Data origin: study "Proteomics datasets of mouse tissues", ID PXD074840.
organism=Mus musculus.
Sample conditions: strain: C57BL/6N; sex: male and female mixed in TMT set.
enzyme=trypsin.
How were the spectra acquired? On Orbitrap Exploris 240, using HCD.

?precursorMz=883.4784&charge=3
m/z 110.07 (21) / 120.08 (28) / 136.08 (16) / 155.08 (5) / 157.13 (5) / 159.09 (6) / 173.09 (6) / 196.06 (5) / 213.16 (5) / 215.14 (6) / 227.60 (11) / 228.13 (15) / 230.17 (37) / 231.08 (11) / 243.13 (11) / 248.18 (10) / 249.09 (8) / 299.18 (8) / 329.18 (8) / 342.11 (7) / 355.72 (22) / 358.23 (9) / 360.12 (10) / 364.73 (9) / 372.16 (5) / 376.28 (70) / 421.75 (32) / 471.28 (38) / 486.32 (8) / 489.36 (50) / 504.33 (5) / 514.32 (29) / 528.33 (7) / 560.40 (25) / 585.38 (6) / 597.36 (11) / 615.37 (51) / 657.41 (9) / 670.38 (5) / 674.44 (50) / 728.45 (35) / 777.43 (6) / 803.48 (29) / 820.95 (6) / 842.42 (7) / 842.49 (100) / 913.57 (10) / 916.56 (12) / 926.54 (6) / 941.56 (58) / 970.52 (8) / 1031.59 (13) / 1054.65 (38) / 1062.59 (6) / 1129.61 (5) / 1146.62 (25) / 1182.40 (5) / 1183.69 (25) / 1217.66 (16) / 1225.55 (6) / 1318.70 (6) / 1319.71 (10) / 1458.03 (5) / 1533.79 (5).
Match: [TMT6plex]-GAGVTLNVLEM[Oxidation]TADDLENALK[TMT6plex] - 99%
Calculated mass: 2647.4144 Da | Mass error: -0.4 ppm | Intensity explained: 70% | Measured neutral mass: 2647.413 Da | Order taken from the database: G1-A2, G3-V4
What each peak is:
m/z 110.07 (21) (?) / 120.08 (28) (?) / 136.08 (16) (?) / 155.08 (5) (int. TA-H2O) / 157.13 (5) (?) / 159.09 (6) (?) / 173.09 (6) (int. TA) / 196.06 (5) (?) / 213.16 (5) (int. VL) / 215.14 (6) (int. TL) / 227.60 (11) (?) / 228.13 (15) (int. LN) / 230.17 (37) (intact tag) / 231.08 (11) (int. M[Oxidation]T-H2O) / 243.13 (11) (int. LE) / 248.18 (10) (?) / 249.09 (8) (int. M[Oxidation]T) / 299.18 (8) (?) / 329.18 (8) (int. TLN) / 342.11 (7) (?) / 355.72 (22) (?) / 358.23 (9) (b2) / 360.12 (10) (?) / 364.73 (9) (?) / 372.16 (5) (?) / 376.28 (70) (y1) / 421.75 (32) (?) / 471.28 (38) (?) / 486.32 (8) (a4) / 489.36 (50) (y2) / 504.33 (5) (?) / 514.32 (29) (b4) / 528.33 (7) (?) / 560.40 (25) (y3) / 585.38 (6) (?) / 597.36 (11) (b5-H2O) / 615.37 (51) (b5) / 657.41 (9) (y4-NH3) / 670.38 (5) (?) / 674.44 (50) (y4) / 728.45 (35) (b6) / 777.43 (6) (?) / 803.48 (29) (y5) / 820.95 (6) (?) / 842.42 (7) (?) / 842.49 (100) (b7) / 913.57 (10) (a8) / 916.56 (12) (y6) / 926.54 (6) (?) / 941.56 (58) (b8) / 970.52 (8) (?) / 1031.59 (13) (y7) / 1054.65 (38) (b9) / 1062.59 (6) (?) / 1129.61 (5) (?) / 1146.62 (25) (y8) / 1182.40 (5) (?) / 1183.69 (25) (b10) / 1217.66 (16) (y9) / 1225.55 (6) (?) / 1318.70 (6) (y10) / 1319.71 (10) (?) / 1458.03 (5) (?) / 1533.79 (5) (?).